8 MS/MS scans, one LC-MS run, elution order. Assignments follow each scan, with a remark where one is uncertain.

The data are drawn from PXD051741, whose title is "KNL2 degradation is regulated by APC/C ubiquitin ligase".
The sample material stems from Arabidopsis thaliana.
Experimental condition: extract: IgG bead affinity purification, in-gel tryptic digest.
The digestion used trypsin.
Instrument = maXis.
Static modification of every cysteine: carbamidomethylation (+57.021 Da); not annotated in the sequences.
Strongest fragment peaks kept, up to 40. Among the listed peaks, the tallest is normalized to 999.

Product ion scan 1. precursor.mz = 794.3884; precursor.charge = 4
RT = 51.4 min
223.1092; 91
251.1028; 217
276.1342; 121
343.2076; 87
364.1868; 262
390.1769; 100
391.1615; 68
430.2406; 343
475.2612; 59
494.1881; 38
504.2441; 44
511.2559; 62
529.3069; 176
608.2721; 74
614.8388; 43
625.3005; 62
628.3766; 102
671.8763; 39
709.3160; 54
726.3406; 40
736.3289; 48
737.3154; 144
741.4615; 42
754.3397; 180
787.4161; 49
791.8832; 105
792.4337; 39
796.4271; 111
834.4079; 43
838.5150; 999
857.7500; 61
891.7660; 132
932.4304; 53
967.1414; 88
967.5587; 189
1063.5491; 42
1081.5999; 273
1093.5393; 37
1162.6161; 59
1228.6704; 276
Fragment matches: 276.13 is b2; 390.18 is b3; 857.75 is y23+++; 967.14 is y26+++; 1093.54 is y19++
Sequence: FQNITADQATEYLSDKDFGESIVRPSSR
Certainty: 0.60

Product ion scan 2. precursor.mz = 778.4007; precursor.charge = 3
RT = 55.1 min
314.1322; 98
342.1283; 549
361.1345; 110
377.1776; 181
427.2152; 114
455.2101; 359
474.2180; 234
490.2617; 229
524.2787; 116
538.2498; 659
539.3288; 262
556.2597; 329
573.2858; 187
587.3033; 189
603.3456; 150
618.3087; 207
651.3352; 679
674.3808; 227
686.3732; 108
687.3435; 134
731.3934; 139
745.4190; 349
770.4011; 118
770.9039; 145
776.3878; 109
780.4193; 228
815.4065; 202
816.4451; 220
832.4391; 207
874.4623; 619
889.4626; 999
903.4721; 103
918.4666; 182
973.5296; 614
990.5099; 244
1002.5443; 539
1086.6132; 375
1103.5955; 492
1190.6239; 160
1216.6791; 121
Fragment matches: 587.30 is y12-NH3++; 816.45 is y8; 903.47 is y9; 990.51 is y10; 1103.60 is y11; 1190.62 is y12
Sequence: LLVGDPSTCTVSISSPSVLEGSK
Certainty: 0.90
Elemental formula: C99H169N25O37S
Precursor mass error: -1.3 ppm
Matched intensity: 12%
Bonds covered: 5 of 22

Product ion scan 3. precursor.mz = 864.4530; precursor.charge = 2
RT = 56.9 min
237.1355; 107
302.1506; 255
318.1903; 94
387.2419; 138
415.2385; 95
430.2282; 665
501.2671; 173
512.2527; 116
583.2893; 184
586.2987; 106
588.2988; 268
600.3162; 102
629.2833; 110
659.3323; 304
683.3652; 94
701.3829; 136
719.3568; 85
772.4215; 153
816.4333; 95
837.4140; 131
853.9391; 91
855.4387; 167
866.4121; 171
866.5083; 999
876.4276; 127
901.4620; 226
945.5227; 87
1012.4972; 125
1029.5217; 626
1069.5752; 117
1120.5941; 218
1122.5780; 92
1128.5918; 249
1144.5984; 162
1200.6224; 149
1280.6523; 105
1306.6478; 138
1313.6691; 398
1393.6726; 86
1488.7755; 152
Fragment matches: 302.15 is b3; 387.24 is a4; 415.24 is b4; 430.23 is y4; 501.27 is y5; 512.25 is b5-NH3; 583.29 is b6-NH3; 588.30 is y6; 600.32 is b6; 659.33 is y7; 772.42 is y8; 855.44 is parent-H2O++; 901.46 is y9; 1012.50 is y10-NH3; 1029.52 is y10; 1069.58 is b10; 1128.59 is y11; 1280.65 is b13-H2O; 1313.67 is y13
Sequence: IGMLNAVQELASAPEGK
Certainty: 0.99
Elemental formula: C74H126N20O25S
Precursor mass error: -0.5 ppm
Matched intensity: 57%
Bonds covered: 10 of 16

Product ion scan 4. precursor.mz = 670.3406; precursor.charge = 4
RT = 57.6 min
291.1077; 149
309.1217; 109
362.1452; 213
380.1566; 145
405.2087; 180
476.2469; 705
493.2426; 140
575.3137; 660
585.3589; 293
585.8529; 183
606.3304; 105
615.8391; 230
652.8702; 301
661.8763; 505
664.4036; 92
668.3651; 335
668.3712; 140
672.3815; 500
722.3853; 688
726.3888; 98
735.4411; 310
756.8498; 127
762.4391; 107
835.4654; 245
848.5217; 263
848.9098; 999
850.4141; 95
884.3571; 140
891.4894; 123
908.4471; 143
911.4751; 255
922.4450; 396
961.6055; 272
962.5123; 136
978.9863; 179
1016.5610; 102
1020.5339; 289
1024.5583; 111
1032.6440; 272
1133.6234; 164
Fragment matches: 405.21 is y3; 476.25 is y4; 575.31 is y5; 722.39 is y6; 835.47 is y7; 848.91 is b15++; 850.41 is y15-NH3++; 922.45 is b16++; 962.51 is b8; 978.99 is b17++
Sequence: IATMELFRPHGEAQDFLFVATER
Certainty: 0.90
Elemental formula: C121H184N32O35S
Precursor mass error: +0.4 ppm
Matched intensity: 41%
Bonds covered: 7 of 22

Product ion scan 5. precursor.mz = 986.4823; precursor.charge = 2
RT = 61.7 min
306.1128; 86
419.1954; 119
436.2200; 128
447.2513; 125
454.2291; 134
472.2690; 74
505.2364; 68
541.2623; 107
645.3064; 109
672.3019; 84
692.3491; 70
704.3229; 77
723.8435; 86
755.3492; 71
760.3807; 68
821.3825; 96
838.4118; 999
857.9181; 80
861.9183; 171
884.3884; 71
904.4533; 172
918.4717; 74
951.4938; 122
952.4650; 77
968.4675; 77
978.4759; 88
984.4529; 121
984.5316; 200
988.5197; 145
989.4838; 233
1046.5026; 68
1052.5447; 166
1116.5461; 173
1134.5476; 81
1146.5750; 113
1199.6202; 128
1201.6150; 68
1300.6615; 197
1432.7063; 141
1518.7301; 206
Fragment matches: 419.20 is int(VSMT); 436.22 is b5-H2O; 447.25 is y4; 454.23 is b5; 541.26 is b6; 672.30 is b7; 821.38 is y7-NH3; 838.41 is y7; 951.49 is y8; 1052.54 is y9; 1116.55 is b11-H2O; 1134.55 is b11; 1199.62 is y10; 1300.66 is y11; 1518.73 is y13
Sequence: EAGPVSMTFTIPMYNVSK
Certainty: 0.99
Elemental formula: C88H138N20O27S2
Precursor mass error: +1.0 ppm
Matched intensity: 52%
Bonds covered: 8 of 17

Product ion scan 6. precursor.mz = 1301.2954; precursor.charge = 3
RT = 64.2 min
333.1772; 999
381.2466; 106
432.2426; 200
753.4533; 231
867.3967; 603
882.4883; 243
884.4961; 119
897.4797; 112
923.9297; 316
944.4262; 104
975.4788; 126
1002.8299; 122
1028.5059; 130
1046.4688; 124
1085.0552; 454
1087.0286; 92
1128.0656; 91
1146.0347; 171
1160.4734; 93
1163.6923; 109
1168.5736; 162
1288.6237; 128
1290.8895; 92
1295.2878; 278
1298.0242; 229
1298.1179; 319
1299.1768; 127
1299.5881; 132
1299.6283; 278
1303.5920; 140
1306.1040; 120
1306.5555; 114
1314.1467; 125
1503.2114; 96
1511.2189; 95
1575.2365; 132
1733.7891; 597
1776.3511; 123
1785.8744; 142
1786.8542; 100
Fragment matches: 333.18 is y3; 381.25 is b4-H2O; 432.24 is y4; 753.45 is b8; 867.40 is y17++; 882.49 is b9; 923.93 is y18++; 1146.03 is y22++; 1295.29 is parent-H2O+++; 1575.24 is y30++; 1733.79 is y17
Sequence: ILTAPASVEPIAMETSSIDELPSSDSNATDNIEAVGEK
Certainty: 0.60

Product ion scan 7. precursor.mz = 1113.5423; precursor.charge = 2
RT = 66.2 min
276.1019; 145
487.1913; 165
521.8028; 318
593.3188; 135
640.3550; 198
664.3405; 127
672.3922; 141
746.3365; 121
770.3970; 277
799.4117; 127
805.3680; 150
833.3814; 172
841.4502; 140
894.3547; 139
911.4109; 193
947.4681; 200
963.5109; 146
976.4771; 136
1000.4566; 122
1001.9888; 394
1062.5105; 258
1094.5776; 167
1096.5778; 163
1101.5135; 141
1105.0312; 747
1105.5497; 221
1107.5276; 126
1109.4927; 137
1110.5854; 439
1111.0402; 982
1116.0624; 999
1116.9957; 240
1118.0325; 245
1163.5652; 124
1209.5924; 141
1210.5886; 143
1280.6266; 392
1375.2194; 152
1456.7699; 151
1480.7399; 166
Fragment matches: 276.10 is b2; 487.19 is b4-NH3; 746.34 is b6; 1000.46 is b9-NH3; 1062.51 is y10; 1105.03 is parent-NH3++; 1209.59 is y11; 1210.59 is y11 isotope; 1280.63 is y12; 1480.74 is y14
Sequence: QM[Oxidation]LDLESLAFDQGGLLM[Oxidation]ANK
Certainty: 0.90
Elemental formula: C95H156N24O33S2
Precursor mass error: -0.3 ppm
Matched intensity: 25%
Bonds covered: 5 of 19

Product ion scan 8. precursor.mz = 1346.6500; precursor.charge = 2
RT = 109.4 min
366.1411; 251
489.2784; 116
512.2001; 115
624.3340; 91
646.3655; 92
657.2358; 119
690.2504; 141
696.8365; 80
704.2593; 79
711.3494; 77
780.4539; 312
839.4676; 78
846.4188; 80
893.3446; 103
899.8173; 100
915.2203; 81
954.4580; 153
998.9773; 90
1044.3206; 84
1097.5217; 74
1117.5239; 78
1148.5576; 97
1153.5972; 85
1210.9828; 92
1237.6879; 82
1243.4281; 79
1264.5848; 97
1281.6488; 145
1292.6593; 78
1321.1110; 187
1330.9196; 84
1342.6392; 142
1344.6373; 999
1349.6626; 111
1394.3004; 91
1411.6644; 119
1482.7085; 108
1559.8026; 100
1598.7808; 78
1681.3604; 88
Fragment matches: 954.46 is y8; 1097.52 is b9; 1117.52 is y9; 1264.58 is y10; 1281.65 is b11; 1411.66 is y11; 1482.71 is y12
Sequence: MDVVFYTLQLAFFYMDFDLVSK
Certainty: 0.90
Elemental formula: C130H186N24O34S2
Precursor mass error: -5.6 ppm
Matched intensity: 15%
Bonds covered: 6 of 21